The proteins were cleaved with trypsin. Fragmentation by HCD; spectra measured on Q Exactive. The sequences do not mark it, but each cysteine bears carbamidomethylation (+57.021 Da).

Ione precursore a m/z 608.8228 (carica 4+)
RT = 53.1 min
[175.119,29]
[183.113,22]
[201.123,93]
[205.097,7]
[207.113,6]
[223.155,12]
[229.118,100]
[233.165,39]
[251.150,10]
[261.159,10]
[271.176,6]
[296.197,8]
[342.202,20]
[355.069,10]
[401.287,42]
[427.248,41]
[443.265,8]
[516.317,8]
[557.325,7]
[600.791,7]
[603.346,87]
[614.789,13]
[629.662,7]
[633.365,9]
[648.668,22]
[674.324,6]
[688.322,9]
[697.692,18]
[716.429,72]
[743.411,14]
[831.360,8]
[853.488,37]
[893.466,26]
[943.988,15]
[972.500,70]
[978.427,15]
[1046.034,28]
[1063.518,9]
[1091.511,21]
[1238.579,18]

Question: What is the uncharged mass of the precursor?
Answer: 2431.262 Da, from (m/z − 1.00728) × 4.

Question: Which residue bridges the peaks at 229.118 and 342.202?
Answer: The two peaks differ by 113.084; this matches leucine or isoleucine (L/I), residue mass 113.084.

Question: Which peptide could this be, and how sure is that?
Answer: IDLFGTGNETRDFIHISDILR (0.99)

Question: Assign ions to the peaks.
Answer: b2 (229.12), a2 (201.12), y5 (603.35), y6 (716.43), y17(2+) (972.50), y3 (401.29), y7(2+) (427.25), LF-28 internal (233.17), y7 (853.49), y1 (175.12), y18(2+) (1046.03), y15(2+) (893.47), y17(3+) (648.67), b3 (342.20), y18(3+) (697.69), y16(2+) (943.99), y12(2+) (743.41), IH-28 internal (223.16), IH internal (251.15), LF internal (261.16), y4 (516.32), FG internal (205.10), y16(3+) (629.66), y9(2+) (557.33), y2-17 (271.18)

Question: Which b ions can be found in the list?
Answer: b2 and b3.

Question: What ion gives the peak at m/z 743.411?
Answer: m/z 743.411 is assigned as y12(2+), that is, the last 12 residues (TRDFIHISDILR), charge 2+.

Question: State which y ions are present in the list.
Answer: y1, y3, y4, y5, y6, y7, y9, y12, y15, y16, y17 and y18.

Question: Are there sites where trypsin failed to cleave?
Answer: It contains 1, located after R11.